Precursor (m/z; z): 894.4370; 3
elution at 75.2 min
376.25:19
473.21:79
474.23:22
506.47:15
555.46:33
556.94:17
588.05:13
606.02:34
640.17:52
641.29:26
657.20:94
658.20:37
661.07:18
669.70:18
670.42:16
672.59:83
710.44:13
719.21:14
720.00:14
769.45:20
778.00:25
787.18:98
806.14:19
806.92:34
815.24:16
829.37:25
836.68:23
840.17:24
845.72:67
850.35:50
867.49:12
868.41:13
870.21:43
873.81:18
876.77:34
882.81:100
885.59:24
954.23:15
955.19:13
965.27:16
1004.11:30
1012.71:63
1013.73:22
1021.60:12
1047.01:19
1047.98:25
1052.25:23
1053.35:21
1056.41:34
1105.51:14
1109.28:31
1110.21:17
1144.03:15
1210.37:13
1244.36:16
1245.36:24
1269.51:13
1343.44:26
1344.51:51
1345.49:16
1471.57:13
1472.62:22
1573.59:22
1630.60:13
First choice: [+229.1629]-ANIEPC[+57.0215]DSQVQTGPDSLS[+79.9663]PK[+229.1629]
ID confidence: 98%
Elemental formula: C104[13C]8H184N27[15N]2O42PS | Calculated monoisotopic mass: 2680.2821 Da | Precursor mass error: +2.6 ppm | Intensity explained: 48% | Backbone bonds with an ion: 11 of 19 | From protein: RIKEN cDNA 2900026A02 gene (2900026A02Rik, A0A1B0GR85) | Protein positions: 863-882 | Species: Mus musculus
Peaks accounted for: 376.25 y1+, 473.21 y2+, 474.23 y2+ isotope, 640.17 y3+, 641.29 y3+ isotope, 657.20 b4+, 658.20 b4+ isotope, 669.70 y10++, 670.42 y11-H3PO4++, 672.59 b10++, 710.44 y11-H2O++, 719.21 y11++, 778.00 y13-H3PO4++ or b12-H2O++, 787.18 b12++, 815.24 b13++, 840.17 y5+, 965.27 b16++, 1012.71 y16++, 1021.60 b17++, 1052.25 y7+, 1056.41 b18-H3PO4++, 1109.28 y8+, 1110.21 y8+ isotope, 1210.37 y9+, 1244.36 b9+, 1343.44 b10+, 1471.57 b11+

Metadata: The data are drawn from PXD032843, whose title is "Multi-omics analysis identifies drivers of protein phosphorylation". Sample from Mus musculus. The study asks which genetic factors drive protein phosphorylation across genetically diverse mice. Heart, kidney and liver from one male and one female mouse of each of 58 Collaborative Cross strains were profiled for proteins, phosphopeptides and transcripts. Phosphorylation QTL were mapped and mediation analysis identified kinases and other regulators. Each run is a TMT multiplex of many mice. Experimental condition: strain: Collaborative Cross strains (mixed in multiplex); material: liver; treatment: fasted 6 hours; extract: Fe-NTA phosphopeptide enrichment; multiplexed samples: male and female mice of 58 Collaborative Cross strains plus pooled reference. The proteins underwent trypsin digestion. The spectra were recorded with CID fragmentation. MS2 resolution: low (0.5 m/z tolerance).